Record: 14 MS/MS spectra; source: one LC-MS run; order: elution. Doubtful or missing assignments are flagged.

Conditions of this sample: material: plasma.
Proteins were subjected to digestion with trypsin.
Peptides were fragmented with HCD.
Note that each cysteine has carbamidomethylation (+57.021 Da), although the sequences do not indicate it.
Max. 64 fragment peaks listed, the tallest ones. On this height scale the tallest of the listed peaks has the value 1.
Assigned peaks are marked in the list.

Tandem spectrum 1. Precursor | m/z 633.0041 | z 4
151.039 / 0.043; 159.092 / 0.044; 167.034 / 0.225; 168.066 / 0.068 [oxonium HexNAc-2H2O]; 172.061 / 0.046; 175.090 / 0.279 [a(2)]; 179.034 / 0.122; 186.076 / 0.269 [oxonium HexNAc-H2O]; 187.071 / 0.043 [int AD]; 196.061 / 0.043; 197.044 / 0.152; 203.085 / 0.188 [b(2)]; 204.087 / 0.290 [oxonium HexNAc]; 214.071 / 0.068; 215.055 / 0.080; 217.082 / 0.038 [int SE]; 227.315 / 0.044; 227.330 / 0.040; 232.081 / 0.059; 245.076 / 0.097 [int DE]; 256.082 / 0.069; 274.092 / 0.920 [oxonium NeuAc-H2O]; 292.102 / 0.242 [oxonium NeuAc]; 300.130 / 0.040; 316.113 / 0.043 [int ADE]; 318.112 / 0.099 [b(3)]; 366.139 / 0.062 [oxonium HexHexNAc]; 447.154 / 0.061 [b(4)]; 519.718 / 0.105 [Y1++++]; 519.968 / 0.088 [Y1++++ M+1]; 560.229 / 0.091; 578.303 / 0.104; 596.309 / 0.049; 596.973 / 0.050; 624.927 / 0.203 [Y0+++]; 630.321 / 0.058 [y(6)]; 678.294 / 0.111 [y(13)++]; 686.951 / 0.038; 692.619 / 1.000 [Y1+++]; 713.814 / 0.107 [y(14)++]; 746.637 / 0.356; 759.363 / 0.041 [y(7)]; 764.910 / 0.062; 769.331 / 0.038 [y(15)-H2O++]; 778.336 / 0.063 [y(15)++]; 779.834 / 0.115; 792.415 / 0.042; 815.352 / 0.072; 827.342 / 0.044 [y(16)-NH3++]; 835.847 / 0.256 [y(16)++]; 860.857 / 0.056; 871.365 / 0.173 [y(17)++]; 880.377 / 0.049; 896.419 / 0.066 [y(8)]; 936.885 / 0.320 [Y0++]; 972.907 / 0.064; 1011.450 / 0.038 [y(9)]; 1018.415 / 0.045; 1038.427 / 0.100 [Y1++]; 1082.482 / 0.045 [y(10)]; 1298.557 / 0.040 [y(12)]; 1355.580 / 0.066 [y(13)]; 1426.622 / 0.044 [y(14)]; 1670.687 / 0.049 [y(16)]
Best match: MADEAGSEADHEGTHSTK plus O-linked sugar of composition HexNAc1Hex1NeuAc1 (+656.228 Da), site not determined
Match confidence: 90%
Lower-ranked matches: none

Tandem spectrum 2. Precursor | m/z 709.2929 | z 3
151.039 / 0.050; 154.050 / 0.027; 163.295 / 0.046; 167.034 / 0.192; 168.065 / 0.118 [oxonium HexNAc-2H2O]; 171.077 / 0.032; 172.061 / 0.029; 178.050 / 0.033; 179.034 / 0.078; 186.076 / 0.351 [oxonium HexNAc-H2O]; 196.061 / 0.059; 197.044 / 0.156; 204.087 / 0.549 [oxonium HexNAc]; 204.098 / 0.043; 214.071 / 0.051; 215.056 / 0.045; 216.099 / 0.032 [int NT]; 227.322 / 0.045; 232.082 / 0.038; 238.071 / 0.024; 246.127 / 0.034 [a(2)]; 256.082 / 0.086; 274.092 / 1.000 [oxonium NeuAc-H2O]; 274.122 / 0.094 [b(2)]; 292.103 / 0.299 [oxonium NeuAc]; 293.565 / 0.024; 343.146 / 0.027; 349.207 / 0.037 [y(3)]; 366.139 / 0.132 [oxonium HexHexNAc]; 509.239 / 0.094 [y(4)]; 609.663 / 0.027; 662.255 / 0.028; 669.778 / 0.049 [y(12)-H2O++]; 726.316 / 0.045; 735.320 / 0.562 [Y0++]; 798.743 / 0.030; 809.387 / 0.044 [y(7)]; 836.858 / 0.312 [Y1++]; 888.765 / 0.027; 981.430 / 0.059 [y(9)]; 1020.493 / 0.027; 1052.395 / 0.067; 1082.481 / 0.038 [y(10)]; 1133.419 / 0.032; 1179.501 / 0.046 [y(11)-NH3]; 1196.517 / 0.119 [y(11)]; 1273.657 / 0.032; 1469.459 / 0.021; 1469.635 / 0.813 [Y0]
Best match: LCNTGDNSVCTTK with O-linked sugar of composition HexNAc1Hex1NeuAc1 (+656.228 Da); the site is not settled
Match confidence: 90%
Lower-ranked matches: none

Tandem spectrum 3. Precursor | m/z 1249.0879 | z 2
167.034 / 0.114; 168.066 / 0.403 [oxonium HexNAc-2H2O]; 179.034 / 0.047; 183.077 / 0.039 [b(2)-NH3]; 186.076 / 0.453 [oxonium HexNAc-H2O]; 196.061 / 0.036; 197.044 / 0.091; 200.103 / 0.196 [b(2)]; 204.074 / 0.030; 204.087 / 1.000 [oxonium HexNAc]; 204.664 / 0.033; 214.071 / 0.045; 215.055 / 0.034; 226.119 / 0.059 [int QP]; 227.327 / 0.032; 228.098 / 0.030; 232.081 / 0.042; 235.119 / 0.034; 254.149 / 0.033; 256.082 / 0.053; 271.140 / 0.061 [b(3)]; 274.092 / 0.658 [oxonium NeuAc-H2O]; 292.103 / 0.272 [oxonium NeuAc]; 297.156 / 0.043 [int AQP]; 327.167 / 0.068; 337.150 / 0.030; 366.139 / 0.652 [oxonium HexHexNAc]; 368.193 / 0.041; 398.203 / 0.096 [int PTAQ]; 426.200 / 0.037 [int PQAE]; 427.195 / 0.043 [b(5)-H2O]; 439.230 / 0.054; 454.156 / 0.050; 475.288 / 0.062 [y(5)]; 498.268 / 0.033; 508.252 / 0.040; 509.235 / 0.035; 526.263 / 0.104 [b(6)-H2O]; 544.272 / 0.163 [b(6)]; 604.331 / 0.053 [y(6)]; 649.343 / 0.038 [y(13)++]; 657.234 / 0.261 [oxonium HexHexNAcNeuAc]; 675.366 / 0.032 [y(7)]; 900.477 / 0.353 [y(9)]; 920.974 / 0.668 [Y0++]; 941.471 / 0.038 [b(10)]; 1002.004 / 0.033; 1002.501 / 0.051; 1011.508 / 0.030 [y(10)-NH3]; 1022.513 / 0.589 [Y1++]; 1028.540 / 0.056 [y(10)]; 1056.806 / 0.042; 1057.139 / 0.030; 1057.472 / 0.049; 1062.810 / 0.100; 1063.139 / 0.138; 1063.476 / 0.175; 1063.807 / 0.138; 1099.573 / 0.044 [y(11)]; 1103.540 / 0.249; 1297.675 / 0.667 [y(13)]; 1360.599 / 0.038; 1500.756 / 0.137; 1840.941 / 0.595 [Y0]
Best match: AQASSVPTAQPQAEGSLAK with O-linked sugar of composition HexNAc1Hex1NeuAc1 (+656.228 Da); the site is not settled
Match confidence: 90%
Lower-ranked matches: none

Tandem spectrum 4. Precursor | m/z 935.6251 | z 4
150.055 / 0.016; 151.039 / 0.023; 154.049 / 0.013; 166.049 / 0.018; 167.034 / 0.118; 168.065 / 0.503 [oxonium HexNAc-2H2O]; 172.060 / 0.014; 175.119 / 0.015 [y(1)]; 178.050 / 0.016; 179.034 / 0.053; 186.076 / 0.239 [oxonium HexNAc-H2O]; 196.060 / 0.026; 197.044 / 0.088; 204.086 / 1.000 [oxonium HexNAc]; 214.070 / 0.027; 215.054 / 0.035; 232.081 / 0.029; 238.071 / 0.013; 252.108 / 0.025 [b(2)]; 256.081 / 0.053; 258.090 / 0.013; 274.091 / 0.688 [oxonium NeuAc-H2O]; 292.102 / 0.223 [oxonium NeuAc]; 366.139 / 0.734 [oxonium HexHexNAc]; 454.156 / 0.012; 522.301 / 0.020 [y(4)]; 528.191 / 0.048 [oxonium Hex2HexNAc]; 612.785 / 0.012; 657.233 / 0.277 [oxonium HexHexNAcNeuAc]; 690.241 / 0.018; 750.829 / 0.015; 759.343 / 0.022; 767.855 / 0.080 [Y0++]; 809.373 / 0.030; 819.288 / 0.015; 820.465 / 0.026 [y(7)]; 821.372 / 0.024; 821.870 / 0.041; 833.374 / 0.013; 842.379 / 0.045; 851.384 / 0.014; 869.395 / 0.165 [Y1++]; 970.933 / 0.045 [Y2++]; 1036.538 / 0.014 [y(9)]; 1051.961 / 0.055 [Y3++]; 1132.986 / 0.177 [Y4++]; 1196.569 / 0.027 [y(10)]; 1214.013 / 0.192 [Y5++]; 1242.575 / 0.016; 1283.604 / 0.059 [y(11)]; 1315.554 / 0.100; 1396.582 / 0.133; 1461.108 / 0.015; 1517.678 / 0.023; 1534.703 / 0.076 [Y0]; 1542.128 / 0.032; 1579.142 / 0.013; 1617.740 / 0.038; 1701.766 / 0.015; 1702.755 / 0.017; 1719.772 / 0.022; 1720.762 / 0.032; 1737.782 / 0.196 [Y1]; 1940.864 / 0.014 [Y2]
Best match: N[+2204.7724]HSCSEGQISIFR
Match confidence: 90%
Lower-ranked matches: none
Formula: C147H235N27O83S

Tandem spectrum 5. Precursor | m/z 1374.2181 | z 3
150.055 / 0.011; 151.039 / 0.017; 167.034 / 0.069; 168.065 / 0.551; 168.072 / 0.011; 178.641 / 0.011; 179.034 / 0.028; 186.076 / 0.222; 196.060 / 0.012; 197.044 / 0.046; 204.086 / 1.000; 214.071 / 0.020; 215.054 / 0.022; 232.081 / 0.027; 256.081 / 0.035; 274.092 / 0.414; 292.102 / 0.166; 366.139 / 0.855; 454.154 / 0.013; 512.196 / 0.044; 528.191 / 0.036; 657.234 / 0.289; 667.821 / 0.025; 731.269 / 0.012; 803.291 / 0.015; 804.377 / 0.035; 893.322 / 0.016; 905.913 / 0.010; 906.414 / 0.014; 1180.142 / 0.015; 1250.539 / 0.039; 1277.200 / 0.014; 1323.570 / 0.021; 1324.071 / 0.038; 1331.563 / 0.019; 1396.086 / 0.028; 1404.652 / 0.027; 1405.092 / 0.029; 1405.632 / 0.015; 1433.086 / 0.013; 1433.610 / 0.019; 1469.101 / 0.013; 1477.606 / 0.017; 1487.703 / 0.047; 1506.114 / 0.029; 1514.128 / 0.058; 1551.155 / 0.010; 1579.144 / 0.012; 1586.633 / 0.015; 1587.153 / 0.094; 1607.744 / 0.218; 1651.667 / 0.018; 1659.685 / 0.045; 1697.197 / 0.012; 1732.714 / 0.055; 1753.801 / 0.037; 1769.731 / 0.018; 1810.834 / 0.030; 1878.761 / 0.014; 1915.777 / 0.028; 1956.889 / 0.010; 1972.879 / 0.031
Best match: unidentified

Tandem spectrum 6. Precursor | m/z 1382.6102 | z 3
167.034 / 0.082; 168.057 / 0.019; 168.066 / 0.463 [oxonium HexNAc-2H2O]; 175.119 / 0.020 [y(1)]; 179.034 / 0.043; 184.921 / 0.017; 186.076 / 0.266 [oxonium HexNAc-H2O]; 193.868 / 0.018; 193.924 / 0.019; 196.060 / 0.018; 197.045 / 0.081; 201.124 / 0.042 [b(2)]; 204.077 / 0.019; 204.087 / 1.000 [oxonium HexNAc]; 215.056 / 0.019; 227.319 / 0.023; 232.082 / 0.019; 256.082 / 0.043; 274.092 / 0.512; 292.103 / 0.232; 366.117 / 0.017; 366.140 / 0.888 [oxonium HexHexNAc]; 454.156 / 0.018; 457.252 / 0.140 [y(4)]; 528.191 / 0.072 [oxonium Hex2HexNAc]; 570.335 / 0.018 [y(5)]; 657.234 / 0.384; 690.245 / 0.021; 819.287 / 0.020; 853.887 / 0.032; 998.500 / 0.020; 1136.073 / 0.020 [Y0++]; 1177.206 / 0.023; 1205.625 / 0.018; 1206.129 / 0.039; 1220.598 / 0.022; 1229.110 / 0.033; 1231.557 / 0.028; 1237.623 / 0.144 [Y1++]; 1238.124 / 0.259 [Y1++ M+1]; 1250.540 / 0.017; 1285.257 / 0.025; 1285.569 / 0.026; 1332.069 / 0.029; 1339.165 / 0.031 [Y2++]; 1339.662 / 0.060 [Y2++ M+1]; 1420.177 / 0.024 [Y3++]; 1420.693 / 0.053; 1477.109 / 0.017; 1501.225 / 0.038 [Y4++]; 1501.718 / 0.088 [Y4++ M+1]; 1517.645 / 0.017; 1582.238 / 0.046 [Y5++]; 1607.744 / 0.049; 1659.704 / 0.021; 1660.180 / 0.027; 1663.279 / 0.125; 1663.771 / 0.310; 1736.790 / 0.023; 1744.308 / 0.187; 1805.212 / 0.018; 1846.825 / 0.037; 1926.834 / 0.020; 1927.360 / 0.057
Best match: TVLTPATNHM[+15.9949]GNVTFTIPANR carrying about 1874 Da of N-glycan of unsettled composition, taking the precursor as the M+1 isotope peak
Match confidence: 90%
Lower-ranked matches: none

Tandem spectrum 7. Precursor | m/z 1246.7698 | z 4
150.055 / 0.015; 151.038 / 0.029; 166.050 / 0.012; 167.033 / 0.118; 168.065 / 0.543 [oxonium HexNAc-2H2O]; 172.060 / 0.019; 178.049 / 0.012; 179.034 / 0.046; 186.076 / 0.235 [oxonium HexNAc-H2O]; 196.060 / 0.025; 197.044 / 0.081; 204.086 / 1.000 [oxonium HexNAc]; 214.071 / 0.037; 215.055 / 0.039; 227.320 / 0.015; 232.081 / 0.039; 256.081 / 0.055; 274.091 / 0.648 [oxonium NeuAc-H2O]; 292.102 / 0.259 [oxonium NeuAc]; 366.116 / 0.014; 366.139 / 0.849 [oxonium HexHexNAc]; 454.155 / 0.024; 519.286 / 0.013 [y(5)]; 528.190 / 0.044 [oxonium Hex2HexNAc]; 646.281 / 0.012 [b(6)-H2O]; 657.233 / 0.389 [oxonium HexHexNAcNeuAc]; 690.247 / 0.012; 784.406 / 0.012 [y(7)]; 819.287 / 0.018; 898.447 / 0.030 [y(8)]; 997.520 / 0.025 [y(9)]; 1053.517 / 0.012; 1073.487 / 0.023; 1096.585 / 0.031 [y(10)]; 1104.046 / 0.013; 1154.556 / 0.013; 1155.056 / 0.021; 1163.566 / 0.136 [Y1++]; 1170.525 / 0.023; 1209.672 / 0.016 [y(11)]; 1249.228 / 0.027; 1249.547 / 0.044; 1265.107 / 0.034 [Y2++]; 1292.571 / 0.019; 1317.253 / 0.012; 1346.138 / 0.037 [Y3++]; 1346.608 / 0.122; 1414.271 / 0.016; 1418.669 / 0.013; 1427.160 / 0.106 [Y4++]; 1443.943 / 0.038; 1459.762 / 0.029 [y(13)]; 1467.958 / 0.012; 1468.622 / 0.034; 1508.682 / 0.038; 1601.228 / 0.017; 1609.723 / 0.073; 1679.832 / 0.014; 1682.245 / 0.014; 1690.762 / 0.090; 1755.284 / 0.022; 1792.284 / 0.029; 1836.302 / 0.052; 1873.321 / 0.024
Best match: EGYSN[+2861.0001]ISYIVVNHQGISSR
Match confidence: 90%
Lower-ranked matches: none
Formula: C201H319N35O110

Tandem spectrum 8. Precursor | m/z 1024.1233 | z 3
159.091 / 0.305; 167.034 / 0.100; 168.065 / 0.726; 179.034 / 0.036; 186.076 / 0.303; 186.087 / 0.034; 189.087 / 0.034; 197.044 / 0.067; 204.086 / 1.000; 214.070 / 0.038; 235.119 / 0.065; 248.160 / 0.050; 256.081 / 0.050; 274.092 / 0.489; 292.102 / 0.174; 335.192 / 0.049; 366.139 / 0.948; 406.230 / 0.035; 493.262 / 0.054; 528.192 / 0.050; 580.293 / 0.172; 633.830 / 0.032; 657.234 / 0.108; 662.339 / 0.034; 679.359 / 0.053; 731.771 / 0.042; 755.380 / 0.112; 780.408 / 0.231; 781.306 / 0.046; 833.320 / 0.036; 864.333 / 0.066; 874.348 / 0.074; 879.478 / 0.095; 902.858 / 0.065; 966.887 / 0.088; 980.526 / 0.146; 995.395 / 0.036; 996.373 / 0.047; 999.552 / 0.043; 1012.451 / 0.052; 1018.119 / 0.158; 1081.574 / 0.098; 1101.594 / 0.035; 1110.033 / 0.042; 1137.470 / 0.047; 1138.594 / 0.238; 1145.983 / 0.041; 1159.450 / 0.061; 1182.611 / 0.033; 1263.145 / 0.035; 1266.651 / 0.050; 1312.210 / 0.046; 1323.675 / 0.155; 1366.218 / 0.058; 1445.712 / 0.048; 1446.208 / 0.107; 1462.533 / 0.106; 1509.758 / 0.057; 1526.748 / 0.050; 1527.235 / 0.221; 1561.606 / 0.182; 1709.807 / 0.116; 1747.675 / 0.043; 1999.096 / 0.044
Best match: no reliable match

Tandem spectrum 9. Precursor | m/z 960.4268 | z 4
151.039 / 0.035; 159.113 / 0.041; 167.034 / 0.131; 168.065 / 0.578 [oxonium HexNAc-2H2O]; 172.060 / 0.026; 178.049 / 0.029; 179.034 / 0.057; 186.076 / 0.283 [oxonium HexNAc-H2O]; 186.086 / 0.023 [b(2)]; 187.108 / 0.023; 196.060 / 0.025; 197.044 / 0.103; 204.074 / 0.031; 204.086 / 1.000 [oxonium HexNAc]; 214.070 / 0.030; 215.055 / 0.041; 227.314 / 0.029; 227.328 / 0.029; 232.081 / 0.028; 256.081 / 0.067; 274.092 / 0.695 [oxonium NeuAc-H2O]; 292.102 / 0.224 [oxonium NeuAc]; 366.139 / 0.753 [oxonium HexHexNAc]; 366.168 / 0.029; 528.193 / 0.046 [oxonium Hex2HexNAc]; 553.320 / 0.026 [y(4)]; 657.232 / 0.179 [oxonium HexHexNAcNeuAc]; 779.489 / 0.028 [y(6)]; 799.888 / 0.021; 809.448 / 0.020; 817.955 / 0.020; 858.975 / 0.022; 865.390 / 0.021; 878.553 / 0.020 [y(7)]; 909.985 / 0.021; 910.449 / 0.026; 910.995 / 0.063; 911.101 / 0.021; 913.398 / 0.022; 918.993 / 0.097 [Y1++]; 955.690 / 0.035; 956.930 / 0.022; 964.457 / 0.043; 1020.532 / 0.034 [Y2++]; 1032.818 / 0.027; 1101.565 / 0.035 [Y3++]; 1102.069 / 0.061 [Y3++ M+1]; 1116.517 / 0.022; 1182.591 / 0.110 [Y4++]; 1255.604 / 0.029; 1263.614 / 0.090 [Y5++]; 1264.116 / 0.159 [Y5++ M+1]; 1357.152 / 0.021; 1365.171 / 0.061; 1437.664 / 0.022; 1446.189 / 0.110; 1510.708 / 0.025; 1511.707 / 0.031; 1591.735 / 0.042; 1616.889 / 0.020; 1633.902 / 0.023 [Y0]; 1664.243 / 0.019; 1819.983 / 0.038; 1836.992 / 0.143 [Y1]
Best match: QGGVN[+2204.7724]ATQVLIQHLR
Match confidence: 90%
Lower-ranked matches: none
Formula: C154H256N30O82

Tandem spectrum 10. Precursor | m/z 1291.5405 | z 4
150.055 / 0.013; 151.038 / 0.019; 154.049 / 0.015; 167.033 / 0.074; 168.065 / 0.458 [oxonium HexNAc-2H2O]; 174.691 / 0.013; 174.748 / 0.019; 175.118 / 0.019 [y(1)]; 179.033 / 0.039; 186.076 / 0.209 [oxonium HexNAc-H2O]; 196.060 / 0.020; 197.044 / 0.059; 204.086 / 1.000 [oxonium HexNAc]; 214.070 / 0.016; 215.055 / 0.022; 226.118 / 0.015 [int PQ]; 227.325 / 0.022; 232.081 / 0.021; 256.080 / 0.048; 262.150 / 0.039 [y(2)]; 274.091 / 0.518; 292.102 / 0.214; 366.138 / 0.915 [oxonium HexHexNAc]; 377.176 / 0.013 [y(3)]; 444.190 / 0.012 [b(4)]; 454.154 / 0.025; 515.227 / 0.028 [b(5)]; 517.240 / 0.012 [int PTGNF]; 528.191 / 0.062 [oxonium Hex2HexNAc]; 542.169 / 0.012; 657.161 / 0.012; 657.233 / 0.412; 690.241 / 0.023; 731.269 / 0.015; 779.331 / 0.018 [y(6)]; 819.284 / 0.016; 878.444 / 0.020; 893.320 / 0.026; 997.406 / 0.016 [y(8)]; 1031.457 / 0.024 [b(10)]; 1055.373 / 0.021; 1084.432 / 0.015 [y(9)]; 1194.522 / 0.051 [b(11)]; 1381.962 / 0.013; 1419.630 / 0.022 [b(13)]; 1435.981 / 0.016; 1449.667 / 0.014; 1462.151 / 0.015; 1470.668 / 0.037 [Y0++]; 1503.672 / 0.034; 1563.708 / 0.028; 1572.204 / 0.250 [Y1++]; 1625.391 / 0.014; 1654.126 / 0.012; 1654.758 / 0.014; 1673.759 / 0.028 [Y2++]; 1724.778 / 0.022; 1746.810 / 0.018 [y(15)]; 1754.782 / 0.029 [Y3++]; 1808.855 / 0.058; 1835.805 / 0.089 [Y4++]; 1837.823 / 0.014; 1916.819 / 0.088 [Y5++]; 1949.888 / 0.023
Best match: MPSQAPTGNFYPQPLLNSSMCLEDSR with an N-glycan of about 2223 Da, composition not settled
Match confidence: 90%
Lower-ranked matches: none

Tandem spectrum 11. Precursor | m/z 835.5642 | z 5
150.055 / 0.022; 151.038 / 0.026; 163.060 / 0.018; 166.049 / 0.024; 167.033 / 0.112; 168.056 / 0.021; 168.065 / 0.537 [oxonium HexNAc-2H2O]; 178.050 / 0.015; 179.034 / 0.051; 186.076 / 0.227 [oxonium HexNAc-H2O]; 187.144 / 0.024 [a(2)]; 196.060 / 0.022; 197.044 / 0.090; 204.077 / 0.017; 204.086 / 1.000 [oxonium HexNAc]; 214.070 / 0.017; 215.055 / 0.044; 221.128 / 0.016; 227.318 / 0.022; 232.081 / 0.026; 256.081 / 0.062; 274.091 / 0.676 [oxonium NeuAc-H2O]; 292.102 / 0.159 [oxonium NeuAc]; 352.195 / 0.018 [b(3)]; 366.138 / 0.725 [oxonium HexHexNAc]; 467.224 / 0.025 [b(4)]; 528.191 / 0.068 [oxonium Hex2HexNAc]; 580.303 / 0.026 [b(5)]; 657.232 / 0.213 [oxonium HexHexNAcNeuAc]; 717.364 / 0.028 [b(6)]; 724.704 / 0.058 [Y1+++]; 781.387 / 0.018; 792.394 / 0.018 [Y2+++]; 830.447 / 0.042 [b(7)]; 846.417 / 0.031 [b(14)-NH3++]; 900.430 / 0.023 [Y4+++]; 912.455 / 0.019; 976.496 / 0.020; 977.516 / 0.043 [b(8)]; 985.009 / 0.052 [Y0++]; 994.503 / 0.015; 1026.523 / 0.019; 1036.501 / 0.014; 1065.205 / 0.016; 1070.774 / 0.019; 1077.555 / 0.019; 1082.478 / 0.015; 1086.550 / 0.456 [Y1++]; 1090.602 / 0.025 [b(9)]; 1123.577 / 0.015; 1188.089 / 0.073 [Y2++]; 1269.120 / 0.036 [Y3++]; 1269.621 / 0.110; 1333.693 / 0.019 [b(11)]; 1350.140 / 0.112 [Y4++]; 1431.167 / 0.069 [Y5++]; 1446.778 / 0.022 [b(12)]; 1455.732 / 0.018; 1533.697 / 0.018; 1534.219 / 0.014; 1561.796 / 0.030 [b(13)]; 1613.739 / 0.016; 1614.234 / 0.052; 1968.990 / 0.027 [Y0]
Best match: TIHDLHLFIENIDFNK, glycosylated (about 2205 Da of glycan, composition uncertain)
Match confidence: 90%
Lower-ranked matches: none

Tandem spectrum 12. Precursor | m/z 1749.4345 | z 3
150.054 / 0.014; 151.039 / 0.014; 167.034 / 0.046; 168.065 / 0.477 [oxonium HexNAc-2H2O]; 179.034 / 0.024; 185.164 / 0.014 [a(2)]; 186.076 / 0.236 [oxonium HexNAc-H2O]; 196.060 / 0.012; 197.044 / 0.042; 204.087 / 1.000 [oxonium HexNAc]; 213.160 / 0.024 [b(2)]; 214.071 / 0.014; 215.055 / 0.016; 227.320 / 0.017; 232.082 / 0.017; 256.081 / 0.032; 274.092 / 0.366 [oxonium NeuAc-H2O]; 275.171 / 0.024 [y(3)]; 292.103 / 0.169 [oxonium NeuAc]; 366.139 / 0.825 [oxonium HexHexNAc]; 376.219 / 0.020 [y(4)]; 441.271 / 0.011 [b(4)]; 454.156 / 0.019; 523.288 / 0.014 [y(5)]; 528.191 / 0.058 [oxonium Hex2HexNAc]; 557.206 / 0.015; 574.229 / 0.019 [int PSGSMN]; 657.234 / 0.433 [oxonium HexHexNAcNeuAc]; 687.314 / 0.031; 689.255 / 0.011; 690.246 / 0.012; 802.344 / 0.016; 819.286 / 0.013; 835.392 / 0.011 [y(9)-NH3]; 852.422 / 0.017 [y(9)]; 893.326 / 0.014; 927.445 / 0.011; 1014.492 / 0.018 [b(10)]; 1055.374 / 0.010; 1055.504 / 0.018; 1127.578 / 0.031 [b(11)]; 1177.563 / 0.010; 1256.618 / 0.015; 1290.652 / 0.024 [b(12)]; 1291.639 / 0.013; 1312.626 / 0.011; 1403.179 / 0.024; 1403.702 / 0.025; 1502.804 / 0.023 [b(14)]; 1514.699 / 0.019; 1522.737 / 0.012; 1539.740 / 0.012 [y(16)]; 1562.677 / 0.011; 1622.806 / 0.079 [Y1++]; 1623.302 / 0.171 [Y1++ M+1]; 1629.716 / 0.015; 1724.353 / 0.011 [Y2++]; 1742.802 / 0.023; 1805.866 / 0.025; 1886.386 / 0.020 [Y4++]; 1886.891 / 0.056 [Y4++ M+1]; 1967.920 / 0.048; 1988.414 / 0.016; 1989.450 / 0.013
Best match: IVLDPSGSMNIYLVLDGSDSIGASN[+2204.7724]FTGAK
Match confidence: 90%
Lower-ranked matches: none
Formula: C217H349N39O107S

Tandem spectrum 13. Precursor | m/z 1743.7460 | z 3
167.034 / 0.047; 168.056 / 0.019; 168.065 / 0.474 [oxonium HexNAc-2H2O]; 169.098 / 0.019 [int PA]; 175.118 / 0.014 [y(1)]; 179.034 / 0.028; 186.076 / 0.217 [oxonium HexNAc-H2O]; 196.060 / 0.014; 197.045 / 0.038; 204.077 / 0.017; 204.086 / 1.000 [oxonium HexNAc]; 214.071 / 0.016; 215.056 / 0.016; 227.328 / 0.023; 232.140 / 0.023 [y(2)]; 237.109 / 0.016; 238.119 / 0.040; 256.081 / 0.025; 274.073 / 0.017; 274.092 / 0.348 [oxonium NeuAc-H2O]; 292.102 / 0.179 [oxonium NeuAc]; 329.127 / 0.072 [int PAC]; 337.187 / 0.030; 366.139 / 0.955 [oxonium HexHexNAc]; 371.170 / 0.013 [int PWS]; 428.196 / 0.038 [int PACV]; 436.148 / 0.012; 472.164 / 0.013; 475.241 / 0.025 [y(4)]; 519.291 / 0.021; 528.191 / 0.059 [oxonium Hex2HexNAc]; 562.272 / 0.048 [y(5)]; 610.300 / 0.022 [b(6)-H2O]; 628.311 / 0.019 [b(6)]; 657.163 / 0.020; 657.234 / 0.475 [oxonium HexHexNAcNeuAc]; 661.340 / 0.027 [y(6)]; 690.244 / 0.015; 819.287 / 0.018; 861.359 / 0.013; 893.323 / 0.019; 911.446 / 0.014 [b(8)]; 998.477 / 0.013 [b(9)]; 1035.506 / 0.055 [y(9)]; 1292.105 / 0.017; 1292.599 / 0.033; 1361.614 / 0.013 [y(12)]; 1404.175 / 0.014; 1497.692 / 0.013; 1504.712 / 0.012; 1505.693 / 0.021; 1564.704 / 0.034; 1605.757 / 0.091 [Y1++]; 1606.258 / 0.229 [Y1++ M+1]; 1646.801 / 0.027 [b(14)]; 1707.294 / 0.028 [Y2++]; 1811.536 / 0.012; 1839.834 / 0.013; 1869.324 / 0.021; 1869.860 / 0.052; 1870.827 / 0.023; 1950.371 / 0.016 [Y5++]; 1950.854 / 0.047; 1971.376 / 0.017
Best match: SIPACVPWSPYLFQPNDTCIVSGWGR with an N-glycan of about 2222 Da, composition not settled
Match confidence: 90%
Lower-ranked matches: none

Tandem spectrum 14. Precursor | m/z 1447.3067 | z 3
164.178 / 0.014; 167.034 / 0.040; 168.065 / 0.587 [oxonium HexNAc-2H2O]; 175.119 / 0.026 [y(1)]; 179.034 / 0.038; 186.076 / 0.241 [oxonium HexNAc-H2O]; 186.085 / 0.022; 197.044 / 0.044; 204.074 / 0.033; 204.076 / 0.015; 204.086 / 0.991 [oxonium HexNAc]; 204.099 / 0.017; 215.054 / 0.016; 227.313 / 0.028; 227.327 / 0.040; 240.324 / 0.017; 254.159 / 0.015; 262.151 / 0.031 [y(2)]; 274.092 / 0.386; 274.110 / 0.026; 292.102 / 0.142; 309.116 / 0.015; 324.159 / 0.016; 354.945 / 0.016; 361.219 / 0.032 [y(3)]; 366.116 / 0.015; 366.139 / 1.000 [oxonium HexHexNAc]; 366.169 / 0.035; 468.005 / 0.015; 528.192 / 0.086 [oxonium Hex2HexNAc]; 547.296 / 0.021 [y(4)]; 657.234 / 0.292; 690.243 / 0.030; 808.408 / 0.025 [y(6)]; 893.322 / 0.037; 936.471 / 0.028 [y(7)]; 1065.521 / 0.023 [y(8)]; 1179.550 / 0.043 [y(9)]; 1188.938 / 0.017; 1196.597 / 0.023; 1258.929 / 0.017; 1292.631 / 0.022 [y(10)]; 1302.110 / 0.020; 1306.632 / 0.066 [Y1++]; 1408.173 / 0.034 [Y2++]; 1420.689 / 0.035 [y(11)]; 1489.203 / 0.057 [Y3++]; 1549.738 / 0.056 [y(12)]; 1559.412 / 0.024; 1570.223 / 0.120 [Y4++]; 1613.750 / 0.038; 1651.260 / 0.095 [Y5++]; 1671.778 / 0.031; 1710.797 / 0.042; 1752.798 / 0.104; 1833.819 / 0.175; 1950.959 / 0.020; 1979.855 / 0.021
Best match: MLNTSSLLEQLNEQFNWVSR with an N-glycan of about 1931 Da, composition not settled
Match confidence: 90%
Lower-ranked matches: none